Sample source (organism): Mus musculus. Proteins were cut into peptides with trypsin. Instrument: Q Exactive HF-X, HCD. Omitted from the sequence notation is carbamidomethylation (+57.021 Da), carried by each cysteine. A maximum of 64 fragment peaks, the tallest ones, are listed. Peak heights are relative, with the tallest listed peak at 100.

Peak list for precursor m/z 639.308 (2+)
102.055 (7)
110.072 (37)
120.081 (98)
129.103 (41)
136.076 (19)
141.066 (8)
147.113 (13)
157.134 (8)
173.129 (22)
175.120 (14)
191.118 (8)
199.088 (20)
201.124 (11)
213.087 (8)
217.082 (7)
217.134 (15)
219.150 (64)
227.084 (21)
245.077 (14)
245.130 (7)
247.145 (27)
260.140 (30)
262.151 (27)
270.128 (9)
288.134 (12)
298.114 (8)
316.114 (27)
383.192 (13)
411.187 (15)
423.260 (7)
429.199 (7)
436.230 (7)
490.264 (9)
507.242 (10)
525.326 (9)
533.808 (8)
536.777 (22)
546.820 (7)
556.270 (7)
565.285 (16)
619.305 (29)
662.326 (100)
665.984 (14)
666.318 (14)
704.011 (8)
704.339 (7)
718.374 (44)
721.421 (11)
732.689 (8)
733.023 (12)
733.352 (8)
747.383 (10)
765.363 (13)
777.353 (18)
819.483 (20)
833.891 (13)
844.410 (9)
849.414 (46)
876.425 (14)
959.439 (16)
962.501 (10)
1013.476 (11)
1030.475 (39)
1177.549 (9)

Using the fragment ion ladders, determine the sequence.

A precursor at m/z 639.308 with charge 2+ means a neutral mass of 1276.601 Da.

y-ion ladder, read starting at the C-terminus, from H2O plus a proton (19.018):
y1 175.120: +156.102 = R
y2 262.151: +87.031 = S
y4 490.264: +228.113 = a gap consistent with D + L/I, or E + V, or M + P
y5 619.305: +129.041 = E
y6 718.374: +99.069 = V
y7 849.414: +131.040 = M
y8 962.501: +113.087 = L/I
Subtract the last y ion from the whole peptide (MH+): 315.11 = a gap consistent with E + W

The b series is read from the N-terminus and starts from a proton (1.007):
b2 245.077: +244.070 = a gap consistent with D + E, or M(+15.99) + P
b3 316.114: +71.037 = A
b4 429.199: +113.085 = L/I

What the steps support is <gap 244.070>ALMVE<gap 228.113>SR; they leave the rest open. L stands for leucine or isoleucine, which have the same mass.

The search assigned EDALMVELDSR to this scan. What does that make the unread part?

244.070: ED, 244.070 by calculation
228.113: LD, 228.111 by calculation
The peptide's calculated mass is 1276.597 Da.

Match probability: 99%
Fragment matches:
a1 102.055
y1 175.120
a2 217.082
b2 245.077
y2 262.151
b3 316.114
b4-18 411.187
b4 429.199
y4 490.264
y5 619.305
y6 718.374
y7 849.414
y8 962.501